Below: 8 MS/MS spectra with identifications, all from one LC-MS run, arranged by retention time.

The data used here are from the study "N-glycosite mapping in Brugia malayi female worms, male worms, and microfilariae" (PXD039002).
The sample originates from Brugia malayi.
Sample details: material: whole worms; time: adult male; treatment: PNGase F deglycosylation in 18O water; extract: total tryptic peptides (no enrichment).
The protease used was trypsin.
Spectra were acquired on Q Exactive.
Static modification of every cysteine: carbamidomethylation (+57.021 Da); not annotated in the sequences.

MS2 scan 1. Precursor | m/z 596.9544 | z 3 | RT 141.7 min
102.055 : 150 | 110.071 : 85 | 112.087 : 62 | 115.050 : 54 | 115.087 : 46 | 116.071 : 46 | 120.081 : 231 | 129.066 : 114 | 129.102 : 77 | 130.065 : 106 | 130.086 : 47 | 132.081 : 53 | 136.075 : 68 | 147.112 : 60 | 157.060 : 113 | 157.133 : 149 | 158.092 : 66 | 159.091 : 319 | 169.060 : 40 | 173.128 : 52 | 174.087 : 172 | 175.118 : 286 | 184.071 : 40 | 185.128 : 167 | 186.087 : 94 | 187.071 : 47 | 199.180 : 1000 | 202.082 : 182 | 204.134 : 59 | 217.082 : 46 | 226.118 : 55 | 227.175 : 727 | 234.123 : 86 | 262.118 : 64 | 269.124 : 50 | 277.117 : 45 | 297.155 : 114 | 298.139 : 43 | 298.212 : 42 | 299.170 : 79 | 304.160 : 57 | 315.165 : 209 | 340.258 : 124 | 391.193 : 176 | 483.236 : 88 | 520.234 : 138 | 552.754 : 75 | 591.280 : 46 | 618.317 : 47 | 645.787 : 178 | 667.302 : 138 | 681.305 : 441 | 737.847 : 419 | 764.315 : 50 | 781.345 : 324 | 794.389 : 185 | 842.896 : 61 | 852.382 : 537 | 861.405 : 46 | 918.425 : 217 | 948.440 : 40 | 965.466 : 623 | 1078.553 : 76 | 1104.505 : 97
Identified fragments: 147.11 y_1, 204.13 y_2, 618.32 y_5, 861.41 y_7, 918.43 y_8, 1104.51 y_9, 552.75 y_9^2+, 645.79 y_11^2+, 681.31 y_12^2+, 737.85 y_13^2+, 794.39 y_14^2+, 202.08 b_2, 315.17 b_3, 129.10 y_1-H2O, 130.09 y_1-NH3, 184.07 b_2-H2O, 297.16 b_3-H2O, 298.14 b_3-NH3, 174.09 a_2, 591.28 parent-NH3^3+, 298.21 internal-LIA, 102.06 imm E, 112.09 imm R-NH3, 159.09 imm W
Suggested sequence: NSLIAGEWGNEEREGK
Probability: 0.99
Elemental formula: C75H117N23O28
Error: -1.4 ppm
Neutral mass: 1787.841 Da
Apparently also in the isolation window: LLLANFESER/2 at m/z 596.32, with 175.12 y_1, 227.18 b_2, 304.16 y_2, 340.26 b_3, 391.19 y_3, 520.23 y_4, 667.30 y_5, 781.35 y_6, 852.38 y_7, 965.47 y_8, 1078.55 y_9

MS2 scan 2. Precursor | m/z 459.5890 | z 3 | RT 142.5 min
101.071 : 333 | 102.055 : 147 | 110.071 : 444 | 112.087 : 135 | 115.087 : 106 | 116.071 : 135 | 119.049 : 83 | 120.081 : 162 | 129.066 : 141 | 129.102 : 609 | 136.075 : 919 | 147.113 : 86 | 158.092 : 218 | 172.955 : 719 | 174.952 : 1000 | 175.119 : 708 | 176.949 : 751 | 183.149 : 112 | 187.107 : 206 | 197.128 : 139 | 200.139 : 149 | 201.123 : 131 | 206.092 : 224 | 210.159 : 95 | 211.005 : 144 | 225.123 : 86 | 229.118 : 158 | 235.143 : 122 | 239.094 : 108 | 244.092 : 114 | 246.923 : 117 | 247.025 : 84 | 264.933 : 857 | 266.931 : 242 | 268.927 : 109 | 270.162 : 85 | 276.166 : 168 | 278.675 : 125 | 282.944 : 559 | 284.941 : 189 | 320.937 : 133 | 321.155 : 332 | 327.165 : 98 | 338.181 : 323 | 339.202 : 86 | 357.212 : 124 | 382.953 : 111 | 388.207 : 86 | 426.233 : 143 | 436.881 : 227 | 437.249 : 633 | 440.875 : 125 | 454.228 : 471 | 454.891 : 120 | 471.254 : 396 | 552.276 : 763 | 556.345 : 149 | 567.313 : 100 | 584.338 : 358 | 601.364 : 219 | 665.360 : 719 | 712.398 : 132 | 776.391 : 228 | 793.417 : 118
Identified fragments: 175.12 y_1, 338.18 y_2, 437.25 y_3, 552.28 y_4, 665.36 y_5, 793.42 y_6, 357.21 b_3, 471.25 b_4, 584.34 b_5, 712.40 b_6, 158.09 y_1-NH3, 321.16 y_2-NH3, 776.39 y_6-NH3, 388.21 y_6-H2O^2+, 210.16 b_2-H2O, 339.20 b_3-H2O, 454.23 b_4-NH3, 567.31 b_5-NH3, 556.35 a_5, 101.07 imm Q, 102.06 imm E, 112.09 imm R-NH3, 136.08 imm Y
Suggested sequence: KVENIQLDVYR
Probability: 0.99
Elemental formula: C61H101N17O19
Error: -0.6 ppm
Neutral mass: 1375.745 Da

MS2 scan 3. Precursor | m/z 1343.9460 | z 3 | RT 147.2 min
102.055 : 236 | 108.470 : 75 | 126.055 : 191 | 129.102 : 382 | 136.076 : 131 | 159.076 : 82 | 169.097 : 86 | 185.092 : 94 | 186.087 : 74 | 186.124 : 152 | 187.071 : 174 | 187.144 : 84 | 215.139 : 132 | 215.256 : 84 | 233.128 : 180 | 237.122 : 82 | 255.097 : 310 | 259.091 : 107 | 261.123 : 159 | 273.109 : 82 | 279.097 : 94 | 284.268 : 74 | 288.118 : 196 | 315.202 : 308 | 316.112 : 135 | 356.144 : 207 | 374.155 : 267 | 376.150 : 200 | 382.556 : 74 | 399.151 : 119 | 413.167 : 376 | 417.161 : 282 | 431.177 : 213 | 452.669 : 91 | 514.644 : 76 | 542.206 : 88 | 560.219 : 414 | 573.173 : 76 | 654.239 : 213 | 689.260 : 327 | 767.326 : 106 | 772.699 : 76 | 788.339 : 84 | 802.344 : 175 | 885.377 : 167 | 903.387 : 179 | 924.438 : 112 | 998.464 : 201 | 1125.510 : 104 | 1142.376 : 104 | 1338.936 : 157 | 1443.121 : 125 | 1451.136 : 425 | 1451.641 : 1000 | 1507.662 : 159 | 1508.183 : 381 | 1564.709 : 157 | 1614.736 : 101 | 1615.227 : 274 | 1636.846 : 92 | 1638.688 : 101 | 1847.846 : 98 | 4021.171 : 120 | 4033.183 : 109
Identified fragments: 315.20 y_3, 924.44 y_20^2+, 1451.14 y_29^2+, 1507.66 y_30^2+, 1614.74 y_32^2+, 273.11 b_2, 374.16 b_3, 431.18 b_4, 560.22 b_5, 689.26 b_6, 802.34 b_7, 903.39 b_8, 129.10 y_1-H2O, 255.10 b_2-H2O, 356.14 b_3-H2O, 413.17 b_4-H2O, 542.21 b_5-H2O, 885.38 b_8-H2O, 998.46 b_9-H2O, 288.12 internal-ETG, 316.11 internal-GEE, 376.15 internal-PYD, 417.16 internal-ETGE, 654.24 internal-PYDYD, 767.33 internal-PYDYDI, 102.06 imm E, 136.08 imm Y, 1451.64 y_29^2+ isotope, 1615.23 y_32^2+ isotope
Suggested sequence: (+42.01)-TETGEEITLLPYDYDIGDDGGGKDTETGDGTSNAGKPAK
Probability: 0.90
Elemental formula: C169H261N43O71
Error: +0.7 ppm
Taxon: Brugia malayi
Neutral mass: 4028.816 Da

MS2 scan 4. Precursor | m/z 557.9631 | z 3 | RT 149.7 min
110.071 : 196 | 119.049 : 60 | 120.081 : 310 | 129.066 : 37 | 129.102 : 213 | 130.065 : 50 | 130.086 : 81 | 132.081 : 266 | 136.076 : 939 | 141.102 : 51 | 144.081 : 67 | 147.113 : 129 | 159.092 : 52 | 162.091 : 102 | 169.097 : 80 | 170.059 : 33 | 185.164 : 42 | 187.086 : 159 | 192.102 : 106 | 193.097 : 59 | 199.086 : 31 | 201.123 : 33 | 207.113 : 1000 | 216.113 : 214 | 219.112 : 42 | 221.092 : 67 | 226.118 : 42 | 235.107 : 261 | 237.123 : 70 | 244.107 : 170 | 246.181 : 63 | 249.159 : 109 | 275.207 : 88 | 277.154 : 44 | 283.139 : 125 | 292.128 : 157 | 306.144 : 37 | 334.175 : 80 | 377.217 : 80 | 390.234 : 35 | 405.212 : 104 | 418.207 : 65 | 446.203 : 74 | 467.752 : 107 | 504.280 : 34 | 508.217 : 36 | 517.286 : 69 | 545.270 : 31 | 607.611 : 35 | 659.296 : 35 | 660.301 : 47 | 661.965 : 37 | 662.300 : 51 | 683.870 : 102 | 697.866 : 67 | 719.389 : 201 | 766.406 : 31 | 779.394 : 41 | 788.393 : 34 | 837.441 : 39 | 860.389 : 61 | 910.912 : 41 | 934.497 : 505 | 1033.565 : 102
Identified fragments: 147.11 y_1, 275.21 y_2, 390.23 y_3, 766.41 y_6, 837.44 y_7, 934.50 y_8, 467.75 y_8^2+, 1033.57 y_9, 517.29 y_9^2+, 683.87 y_12^2+, 719.39 y_13^2+, 235.11 b_2, 306.14 b_3, 129.10 y_1-H2O, 130.09 y_1-NH3, 508.22 b_5-H2O, 207.11 a_2, 129.07 internal-AG, 141.10 internal-PA-CO, 169.10 internal-PA, 193.10 internal-GY-CO, 219.11 internal-FA, 221.09 internal-GY, 249.16 internal-YI-CO, 277.15 internal-YI, 283.14 internal-PAN, 292.13 internal-AGY, 334.18 internal-GYI, 405.21 internal-AGYI, 446.20 internal-PANY, 545.27 internal-PANYV, 660.30 internal-PANYVD, 120.08 imm F, 136.08 imm Y
Suggested sequence: SFAGYIVPANYVDKK
Probability: 0.99
Elemental formula: C79H118N18O22
Error: +0.4 ppm
Taxon: Brugia malayi
Neutral mass: 1670.867 Da

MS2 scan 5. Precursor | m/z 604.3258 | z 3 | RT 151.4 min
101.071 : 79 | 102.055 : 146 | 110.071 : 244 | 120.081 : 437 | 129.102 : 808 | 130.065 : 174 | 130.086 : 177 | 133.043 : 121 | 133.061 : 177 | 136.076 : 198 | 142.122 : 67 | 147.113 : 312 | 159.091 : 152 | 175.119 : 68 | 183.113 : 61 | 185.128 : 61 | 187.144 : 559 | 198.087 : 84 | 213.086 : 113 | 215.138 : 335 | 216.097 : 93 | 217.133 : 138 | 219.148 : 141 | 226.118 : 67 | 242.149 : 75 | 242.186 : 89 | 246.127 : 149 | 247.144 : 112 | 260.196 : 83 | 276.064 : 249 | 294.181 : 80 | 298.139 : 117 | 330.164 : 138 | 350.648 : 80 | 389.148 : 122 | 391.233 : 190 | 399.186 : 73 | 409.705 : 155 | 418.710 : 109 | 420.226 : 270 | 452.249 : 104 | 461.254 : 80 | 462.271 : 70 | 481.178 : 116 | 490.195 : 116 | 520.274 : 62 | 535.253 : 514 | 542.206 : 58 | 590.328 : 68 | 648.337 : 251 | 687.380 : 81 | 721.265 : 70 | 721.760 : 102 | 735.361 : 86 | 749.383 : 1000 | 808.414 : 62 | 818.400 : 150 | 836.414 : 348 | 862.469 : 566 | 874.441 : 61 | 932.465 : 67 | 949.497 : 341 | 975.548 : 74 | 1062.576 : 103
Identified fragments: 147.11 y_1, 260.20 y_2, 420.23 y_3, 535.25 y_4, 648.34 y_5, 749.38 y_6, 862.47 y_7, 975.55 y_8, 242.19 b_2, 520.27 b_4, 735.36 b_6, 836.41 b_7, 418.71 b_7^2+, 949.50 b_8, 1062.58 b_9, 129.10 y_1-H2O, 130.09 y_1-NH3, 818.40 b_7-H2O, 409.71 b_7-H2O^2+, 932.47 b_8-NH3, 808.41 a_7, 187.14 internal-TL-CO, 198.09 internal-TN-H2O, 215.14 internal-TL, 216.10 internal-TN, 276.06 internal-DC, 330.16 internal-TID, 389.15 internal-IDC, 490.20 internal-TIDC, 133.04 imm C(cam), 136.08 imm Y
Suggested sequence: IKYDTNTLITIDCIK
Probability: 0.99
Elemental formula: C80H135N19O26S
Error: +0.5 ppm
Taxon: Brugia malayi
Neutral mass: 1809.956 Da

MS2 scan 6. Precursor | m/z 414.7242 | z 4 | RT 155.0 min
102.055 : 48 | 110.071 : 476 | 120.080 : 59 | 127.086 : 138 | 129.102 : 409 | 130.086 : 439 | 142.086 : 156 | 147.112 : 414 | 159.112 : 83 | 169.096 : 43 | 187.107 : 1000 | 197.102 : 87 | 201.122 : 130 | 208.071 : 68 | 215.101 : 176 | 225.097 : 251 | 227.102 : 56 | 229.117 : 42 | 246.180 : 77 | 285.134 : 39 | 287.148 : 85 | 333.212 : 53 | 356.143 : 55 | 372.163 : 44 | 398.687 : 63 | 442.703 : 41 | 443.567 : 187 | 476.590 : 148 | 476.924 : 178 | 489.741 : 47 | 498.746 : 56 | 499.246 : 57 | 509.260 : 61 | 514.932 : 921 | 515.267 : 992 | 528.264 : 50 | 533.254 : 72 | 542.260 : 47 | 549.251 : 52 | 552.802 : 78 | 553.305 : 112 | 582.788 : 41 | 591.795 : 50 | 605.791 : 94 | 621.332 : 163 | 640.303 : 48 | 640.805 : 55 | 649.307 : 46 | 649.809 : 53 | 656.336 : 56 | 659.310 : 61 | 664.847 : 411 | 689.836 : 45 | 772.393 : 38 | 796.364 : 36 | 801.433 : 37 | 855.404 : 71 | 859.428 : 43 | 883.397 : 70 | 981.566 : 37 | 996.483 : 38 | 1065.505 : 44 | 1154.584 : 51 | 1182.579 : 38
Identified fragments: 147.11 y_1, 246.18 y_2, 333.21 y_3, 801.43 y_7, 552.80 y_9^2+, 621.33 y_10^2+, 664.85 y_11^2+, 443.57 y_11^3+, 476.59 y_12^3+, 514.93 y_13^3+, 229.12 b_2, 605.79 b_10^2+, 129.10 y_1-H2O, 130.09 y_1-NH3, 656.34 y_11-NH3^2+, 201.12 a_2, 159.11 internal-VS-CO, 169.10 internal-VS-H2O, 187.11 internal-VS, 197.10 internal-SH-CO, 215.10 internal-DV, 225.10 internal-SH, 227.10 internal-PE, 285.13 internal-HF, 356.14 internal-PEE, 372.16 internal-SHF, 528.26 internal-SHFR, 102.06 imm E, 110.07 imm H, 120.08 imm F, 476.92 y_12^3+ isotope, 515.27 y_13^3+ isotope
Suggested sequence: LDVSHFRPEELSVK
Probability: 0.99
Elemental formula: C74H118N20O23
Error: -0.1 ppm
Taxon: Brugia malayi
Neutral mass: 1654.868 Da

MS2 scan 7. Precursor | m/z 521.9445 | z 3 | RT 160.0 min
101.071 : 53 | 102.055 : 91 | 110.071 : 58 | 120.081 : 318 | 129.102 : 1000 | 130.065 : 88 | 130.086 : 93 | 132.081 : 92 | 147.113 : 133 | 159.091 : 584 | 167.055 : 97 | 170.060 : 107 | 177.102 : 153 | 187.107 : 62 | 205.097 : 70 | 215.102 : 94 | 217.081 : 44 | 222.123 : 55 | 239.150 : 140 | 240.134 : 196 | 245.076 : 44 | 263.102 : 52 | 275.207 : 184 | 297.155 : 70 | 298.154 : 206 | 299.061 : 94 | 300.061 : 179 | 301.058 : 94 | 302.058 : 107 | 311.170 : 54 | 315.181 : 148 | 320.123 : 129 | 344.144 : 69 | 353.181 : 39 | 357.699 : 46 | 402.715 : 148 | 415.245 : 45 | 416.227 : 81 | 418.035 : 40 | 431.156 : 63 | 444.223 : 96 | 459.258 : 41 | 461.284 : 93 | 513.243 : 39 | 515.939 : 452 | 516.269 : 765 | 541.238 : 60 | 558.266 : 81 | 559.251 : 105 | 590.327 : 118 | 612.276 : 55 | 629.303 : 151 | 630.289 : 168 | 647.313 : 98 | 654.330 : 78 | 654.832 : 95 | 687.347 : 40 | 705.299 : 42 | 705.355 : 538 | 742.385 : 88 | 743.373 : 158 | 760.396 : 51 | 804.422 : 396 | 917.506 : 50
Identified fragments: 147.11 y_1, 275.21 y_2, 461.28 y_3, 590.33 y_4, 705.36 y_5, 353.18 y_5^2+, 804.42 y_6, 402.72 y_6^2+, 917.51 y_7, 459.26 y_7^2+, 654.33 y_11^2+, 647.31 b_6, 760.40 b_7, 129.10 y_1-H2O, 130.09 y_1-NH3, 687.35 y_5-H2O, 239.15 b_2-H2O, 240.13 b_2-NH3, 120.08 b_2-H2O^2+, 297.16 b_3-NH3, 444.22 b_4-NH3, 222.12 b_4-H2O^2+, 558.27 b_5-H2O, 559.25 b_5-NH3, 629.30 b_6-H2O, 630.29 b_6-NH3, 742.39 b_7-H2O, 743.37 b_7-NH3, 101.07 a_1, 515.94 parent-H2O^3+, 516.27 parent-NH3^3+, 177.10 internal-GF-CO, 187.11 internal-VD-CO, 205.10 internal-GF, 215.10 internal-VD, 217.08 internal-DE-CO, 245.08 internal-DE, 263.10 internal-FD, 315.18 internal-WK, 320.12 internal-GFD, 344.14 internal-VDE, 431.16 internal-DEW, 102.06 imm E, 159.09 imm W, 654.83 y_11^2+ isotope
Suggested sequence: QKGFDALVDEWKK
Probability: 0.99
Elemental formula: C72H110N18O21
Error: +1.5 ppm
Neutral mass: 1562.812 Da

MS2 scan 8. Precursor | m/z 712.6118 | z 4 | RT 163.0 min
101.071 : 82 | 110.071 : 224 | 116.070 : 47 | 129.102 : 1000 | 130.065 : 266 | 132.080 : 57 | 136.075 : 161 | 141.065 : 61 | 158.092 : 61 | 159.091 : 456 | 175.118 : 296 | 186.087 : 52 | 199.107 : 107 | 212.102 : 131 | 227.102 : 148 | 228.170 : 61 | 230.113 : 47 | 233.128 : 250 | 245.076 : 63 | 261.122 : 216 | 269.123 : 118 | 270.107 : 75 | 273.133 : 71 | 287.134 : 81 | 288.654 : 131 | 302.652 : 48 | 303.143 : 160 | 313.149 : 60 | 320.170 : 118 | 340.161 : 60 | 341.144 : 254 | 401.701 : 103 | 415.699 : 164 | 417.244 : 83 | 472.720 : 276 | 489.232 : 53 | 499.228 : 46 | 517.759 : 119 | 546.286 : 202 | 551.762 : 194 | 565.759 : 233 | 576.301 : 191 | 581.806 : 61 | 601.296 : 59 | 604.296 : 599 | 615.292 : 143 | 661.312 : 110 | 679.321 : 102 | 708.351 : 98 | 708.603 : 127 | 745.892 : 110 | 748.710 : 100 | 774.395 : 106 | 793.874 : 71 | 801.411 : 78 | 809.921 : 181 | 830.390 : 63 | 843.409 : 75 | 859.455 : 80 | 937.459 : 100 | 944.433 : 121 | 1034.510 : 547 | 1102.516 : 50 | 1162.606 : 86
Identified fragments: 175.12 y_1, 417.24 y_3, 546.29 y_4, 661.31 y_5, 774.40 y_6, 937.46 y_7, 1034.51 y_8, 517.76 y_8^2+, 1162.61 y_9, 581.81 y_9^2+, 745.89 y_13^2+, 809.92 y_14^2+, 859.46 y_15^2+, 748.71 y_19^3+, 320.17 b_2, 604.30 b_4, 302.65 b_4^2+, 830.39 b_6, 415.70 b_6^2+, 944.43 b_7, 472.72 b_7^2+, 565.76 b_8^2+, 615.29 b_9^2+, 679.32 b_10^2+, 793.87 b_13^2+, 843.41 b_14^2+, 158.09 y_1-NH3, 287.13 y_2-NH3, 801.41 y_14-NH3^2+, 303.14 b_2-NH3, 576.30 a_4, 708.35 parent-NH3^4+, 186.09 internal-QG, 199.11 internal-PE-CO, 212.10 internal-GTA-H2O, 227.10 internal-PE, 228.17 internal-VK, 230.11 internal-GTA, 233.13 internal-PY-CO, 245.08 internal-DE, 261.12 internal-PY, 341.14 internal-PEN, 489.23 internal-PYID, 101.07 imm Q, 110.07 imm H, 136.08 imm Y, 159.09 imm W, 708.60 parent-NH3^4+ isotope
Suggested sequence: YRFHPENWVQGTAVKPYIDELER
Probability: 0.99
Elemental formula: C131H191N35O37
Error: +1.4 ppm
Neutral mass: 2846.418 Da